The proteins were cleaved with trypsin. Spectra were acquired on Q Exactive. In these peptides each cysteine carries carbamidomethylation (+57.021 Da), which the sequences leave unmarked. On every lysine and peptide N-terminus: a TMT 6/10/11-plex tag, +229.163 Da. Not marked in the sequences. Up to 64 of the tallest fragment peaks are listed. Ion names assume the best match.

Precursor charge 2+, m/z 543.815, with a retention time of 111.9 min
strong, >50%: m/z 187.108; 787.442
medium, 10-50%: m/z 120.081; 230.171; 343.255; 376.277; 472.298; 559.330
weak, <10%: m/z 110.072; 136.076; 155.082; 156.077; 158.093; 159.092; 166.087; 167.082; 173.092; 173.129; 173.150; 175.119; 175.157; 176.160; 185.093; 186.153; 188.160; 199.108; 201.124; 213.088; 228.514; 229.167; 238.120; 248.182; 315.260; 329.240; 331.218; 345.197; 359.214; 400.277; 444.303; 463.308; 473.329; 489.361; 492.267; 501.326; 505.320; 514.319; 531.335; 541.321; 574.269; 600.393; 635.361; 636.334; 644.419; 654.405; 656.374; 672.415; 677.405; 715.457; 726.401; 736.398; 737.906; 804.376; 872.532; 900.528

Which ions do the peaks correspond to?
187.108 y2 +PA; 343.255 b1 +L; 472.298 b2 +E; 559.330 b3 +S; 672.415 b4 +L; 787.442 b5 +D; 900.528 b6 +I; 541.321 b3-18; 654.405 b4-18; 315.260 a1; 444.303 a2; 531.335 a3; 644.419 a4; 872.532 a6; 173.129 internal SL-28; 201.124 internal SL; 230.171 whole tag

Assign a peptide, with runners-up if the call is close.
LESLDIPA
Chance of being right: 98%

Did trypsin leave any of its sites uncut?
There are none.

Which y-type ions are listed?
y2.

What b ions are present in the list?
b1, b2, b3, b4, b5 and b6.